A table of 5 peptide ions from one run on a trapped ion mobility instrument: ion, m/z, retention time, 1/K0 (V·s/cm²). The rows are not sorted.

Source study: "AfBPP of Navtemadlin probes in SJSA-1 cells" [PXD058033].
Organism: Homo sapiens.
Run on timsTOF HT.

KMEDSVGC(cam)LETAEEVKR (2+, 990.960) RT 7.8 min; 1/K0 = 1.195
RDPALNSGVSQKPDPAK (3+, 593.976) RT 4.4 min; 1/K0 = 0.911
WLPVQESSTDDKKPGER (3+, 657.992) RT 7.3 min; 1/K0 = 0.923
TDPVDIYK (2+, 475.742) RT 7.7 min; 1/K0 = 0.882
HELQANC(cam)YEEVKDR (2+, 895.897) RT 5.3 min; 1/K0 = 1.126